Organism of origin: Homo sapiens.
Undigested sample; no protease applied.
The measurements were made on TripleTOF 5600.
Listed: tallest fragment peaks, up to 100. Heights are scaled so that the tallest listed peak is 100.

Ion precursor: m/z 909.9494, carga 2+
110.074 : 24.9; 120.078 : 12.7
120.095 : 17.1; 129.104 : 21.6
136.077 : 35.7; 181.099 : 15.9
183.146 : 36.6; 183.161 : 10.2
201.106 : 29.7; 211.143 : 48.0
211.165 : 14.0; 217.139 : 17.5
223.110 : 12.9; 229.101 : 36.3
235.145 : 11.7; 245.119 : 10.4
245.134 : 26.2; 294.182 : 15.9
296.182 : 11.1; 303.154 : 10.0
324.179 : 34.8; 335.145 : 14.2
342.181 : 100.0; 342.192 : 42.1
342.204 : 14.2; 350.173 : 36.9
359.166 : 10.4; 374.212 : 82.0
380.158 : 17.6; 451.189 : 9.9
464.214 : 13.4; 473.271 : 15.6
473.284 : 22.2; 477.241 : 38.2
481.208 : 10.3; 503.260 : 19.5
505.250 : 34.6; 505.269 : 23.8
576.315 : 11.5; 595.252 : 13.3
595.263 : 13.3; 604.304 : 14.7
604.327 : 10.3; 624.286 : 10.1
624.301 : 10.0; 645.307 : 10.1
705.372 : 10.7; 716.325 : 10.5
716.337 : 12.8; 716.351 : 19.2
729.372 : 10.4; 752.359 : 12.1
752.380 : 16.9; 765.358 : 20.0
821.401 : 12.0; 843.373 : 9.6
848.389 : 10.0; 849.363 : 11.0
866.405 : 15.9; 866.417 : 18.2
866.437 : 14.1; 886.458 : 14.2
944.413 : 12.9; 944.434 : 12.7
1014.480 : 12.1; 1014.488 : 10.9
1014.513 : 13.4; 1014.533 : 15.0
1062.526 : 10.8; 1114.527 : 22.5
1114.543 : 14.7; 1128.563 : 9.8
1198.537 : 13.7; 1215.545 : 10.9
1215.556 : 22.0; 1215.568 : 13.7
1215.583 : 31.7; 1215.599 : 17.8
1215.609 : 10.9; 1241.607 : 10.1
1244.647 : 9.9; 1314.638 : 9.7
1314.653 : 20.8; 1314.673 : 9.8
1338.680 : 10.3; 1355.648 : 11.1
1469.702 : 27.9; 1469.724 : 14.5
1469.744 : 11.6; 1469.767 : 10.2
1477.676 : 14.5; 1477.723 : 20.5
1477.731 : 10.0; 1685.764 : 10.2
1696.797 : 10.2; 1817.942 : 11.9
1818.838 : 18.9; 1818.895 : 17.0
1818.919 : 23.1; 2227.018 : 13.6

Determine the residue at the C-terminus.
It is serine (S).

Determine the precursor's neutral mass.
The value is 1817.884 Da, the product of (m/z − 1.00728) and 2.

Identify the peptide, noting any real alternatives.
MPIYVTGITNHQNPFS
Match probability: 0.99
Competing matches: none

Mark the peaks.
110.074 = Imm-H, 120.078 = Imm-F, 136.077 = Imm-Y, 201.106 = a2, 229.101 = b2, 324.179 = b3-H2O, 342.181 = b3, 350.173 = y3, 464.214 = y4, 505.250 = b4, 604.327 = b5, 705.372 = b6, 843.373 = y7, 944.413 = y8, 1114.527 = y10, 1198.537 = y11-NH3, 1215.568 = y11, 1314.638 = y12, 1469.724 = b13, 1477.723 = y13, 1696.797 = b15-NH3, 1818.895 = precursor

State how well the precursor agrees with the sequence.
That is an error of +4.0 ppm, since the calculated m/z is 909.9458.